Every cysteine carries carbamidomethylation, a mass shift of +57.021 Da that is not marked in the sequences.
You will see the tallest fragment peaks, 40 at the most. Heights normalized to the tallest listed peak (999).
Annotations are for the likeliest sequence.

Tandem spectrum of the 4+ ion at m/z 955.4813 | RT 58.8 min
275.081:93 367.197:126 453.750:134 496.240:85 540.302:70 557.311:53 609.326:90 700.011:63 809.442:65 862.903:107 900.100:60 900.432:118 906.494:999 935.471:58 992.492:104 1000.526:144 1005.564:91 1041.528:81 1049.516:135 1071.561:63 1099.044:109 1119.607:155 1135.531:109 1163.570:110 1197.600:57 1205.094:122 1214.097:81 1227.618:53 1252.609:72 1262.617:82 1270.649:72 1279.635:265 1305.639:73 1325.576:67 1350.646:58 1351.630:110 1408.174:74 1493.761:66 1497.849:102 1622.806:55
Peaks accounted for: 906.494 y8 | 1279.635 y11 | 1119.607 y10 | 1049.516 b20^2 | 453.750 y8^2 | 367.197 y3 | 1205.094 b23-H2O^2 | 1163.570 b22^2 | 1099.044 b21^2 | 992.492 b19^2 | 275.081 int CN | 1005.564 y9 | 609.326 y5 | 496.240 y4 | 1262.617 y11-NH3 | 1041.528 b11 | 1214.097 b23^2 | 1270.649 b24^2 | 540.302 int PSILE | 1493.761 y13 | 809.442 y7 | 700.011 b20^3 | 935.471 b18^2 | 1350.646 b25^2 | 1622.806 y14 | 1227.618 b12 | 557.311 b5
Assignment: SKPPFPATSGAWGKPTCVNNVETLCNVPSILEYGK
Assignment confidence: confident
Close rivals: none found
PTMs: only the fixed ones
Formula: C170H264N44O52S2
Monoisotopic mass: 3817.8808 Da
Error: +4.0 ppm
Bond coverage: 17 of 34
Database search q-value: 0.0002
Protein's organism: Photorhabdus laumondii
Measured neutral mass: 3817.896 Da

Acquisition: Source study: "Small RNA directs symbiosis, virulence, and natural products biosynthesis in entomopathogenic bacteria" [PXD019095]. Taxonomy: Photorhabdus laumondii. Enzyme used for proteolysis: trypsin. The measurements were made on Q Exactive.